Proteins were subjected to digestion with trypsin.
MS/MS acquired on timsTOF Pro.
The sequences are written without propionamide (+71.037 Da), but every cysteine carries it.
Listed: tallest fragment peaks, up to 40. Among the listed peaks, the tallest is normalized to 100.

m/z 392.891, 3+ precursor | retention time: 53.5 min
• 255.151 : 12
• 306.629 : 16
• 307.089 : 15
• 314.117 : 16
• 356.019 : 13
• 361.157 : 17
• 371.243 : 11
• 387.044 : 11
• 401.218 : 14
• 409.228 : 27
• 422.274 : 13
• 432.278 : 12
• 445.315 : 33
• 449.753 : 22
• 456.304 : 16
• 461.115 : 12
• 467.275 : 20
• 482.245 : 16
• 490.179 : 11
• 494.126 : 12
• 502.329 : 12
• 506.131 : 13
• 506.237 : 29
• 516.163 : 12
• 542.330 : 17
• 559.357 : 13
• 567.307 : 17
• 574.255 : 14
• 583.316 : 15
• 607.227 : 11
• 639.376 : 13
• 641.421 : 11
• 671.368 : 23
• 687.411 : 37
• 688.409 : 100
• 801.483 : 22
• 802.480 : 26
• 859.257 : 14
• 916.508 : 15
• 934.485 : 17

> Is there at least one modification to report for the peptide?
No modifications to list.

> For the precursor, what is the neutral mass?
Multiplying (m/z − 1.00728) by 3 gives a neutral mass of 1175.651 Da.

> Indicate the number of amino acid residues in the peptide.
Its length is 10 residues.

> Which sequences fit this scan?
IFDLENLGKK
Confidence: 99%

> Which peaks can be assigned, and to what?
445.315  y4
449.753  y8-18^2
542.330  y5-17
559.357  y5
671.368  y6-17
801.483  y7
916.508  y8

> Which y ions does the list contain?
y4, y5, y7 and y8.

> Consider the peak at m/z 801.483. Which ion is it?
For m/z 801.483, the assignment is y7: the last 7 residues (LENLGKK), charge 1+.

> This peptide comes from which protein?
Aspartoacylase (ASPA, P45381), residues 72 to 81.

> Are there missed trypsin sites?
Yes, 1: after K9.